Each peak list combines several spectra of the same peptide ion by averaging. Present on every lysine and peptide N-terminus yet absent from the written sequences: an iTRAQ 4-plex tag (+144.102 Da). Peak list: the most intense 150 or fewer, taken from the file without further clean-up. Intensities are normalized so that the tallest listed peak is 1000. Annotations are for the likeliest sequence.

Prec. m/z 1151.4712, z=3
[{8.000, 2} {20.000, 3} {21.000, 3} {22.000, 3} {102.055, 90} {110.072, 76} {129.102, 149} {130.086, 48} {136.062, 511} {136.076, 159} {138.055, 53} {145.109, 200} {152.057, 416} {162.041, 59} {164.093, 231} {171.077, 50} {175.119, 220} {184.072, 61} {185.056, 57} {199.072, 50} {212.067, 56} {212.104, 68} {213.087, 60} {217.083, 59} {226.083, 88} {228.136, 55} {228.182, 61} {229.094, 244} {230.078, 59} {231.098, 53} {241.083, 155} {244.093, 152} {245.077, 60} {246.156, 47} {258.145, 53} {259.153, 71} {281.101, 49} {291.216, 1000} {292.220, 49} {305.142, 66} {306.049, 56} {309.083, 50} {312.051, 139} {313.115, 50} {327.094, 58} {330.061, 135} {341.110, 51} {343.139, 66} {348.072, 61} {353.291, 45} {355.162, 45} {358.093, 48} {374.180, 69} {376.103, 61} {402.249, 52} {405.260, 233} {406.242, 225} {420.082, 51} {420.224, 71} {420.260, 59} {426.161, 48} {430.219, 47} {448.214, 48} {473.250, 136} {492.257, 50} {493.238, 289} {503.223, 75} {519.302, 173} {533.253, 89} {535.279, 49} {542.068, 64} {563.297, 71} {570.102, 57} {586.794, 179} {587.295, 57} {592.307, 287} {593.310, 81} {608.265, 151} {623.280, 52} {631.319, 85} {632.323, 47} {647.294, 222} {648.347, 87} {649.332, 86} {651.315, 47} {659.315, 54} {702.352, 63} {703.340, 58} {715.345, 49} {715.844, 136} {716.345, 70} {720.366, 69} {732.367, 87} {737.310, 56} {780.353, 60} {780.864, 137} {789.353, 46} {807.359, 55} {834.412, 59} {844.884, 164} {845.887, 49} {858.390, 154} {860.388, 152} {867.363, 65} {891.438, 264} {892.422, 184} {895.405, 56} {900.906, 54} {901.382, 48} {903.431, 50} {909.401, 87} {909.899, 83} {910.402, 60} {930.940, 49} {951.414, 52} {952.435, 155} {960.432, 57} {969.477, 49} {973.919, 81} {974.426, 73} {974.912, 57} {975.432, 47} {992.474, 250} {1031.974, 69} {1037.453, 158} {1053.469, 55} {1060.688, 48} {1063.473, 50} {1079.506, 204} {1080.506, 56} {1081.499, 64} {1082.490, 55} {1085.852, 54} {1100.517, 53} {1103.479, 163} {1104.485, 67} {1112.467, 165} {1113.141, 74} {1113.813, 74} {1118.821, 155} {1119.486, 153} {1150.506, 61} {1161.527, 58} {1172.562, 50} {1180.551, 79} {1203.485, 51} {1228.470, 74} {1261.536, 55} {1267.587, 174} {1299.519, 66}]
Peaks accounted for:
m/z 102.055: immonium E
m/z 145.109: cleaved tag
m/z 291.216: y(1)
m/z 292.220: y(1) M+1
m/z 406.242: y(2)
m/z 420.224: b(3)
m/z 473.250: b(4)-H2O
m/z 535.279: y(3)
m/z 592.307: y(4)
m/z 593.310: y(4) M+1
m/z 631.319: b(6)-H2O
m/z 632.323: b(6)-H2O M+1
m/z 649.332: b(6)
m/z 702.352: y(5)-H2O
m/z 703.340: y(5)-NH3
m/z 720.366: y(5)
m/z 732.367: b(7)-H2O
m/z 834.412: y(6)
m/z 891.438: y(7)
m/z 952.435: b(9)
m/z 992.474: y(8)
m/z 1063.473: b(10)-H2O
m/z 1079.506: y(9)
m/z 1080.506: y(9) M+1
m/z 1081.499: b(10)
m/z 1082.490: b(10) M+1
m/z 1118.821: p-H3PO4^3
m/z 1180.551: y(10)
m/z 1267.587: y(11)
m/z 1299.519: y(23)-H2O^2
Candidates:
  STSAASTSDEIS(ph)GS(ph)EGPSTESTSTGNQGEDK (confidence 25%)
  STSAASTSDEIS(ph)GSEGPS(ph)TESTSTGNQGEDK (confidence 20%)
  STSAASTSDEISGS(ph)EGPS(ph)TESTSTGNQGEDK (confidence 15%)
  STSAASTSDEIS(ph)GSEGPST(ph)ESTSTGNQGEDK (confidence 10%)
The site of the modification is ambiguous.

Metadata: Sample organism: Plasmodium falciparum. Fragmented using HCD.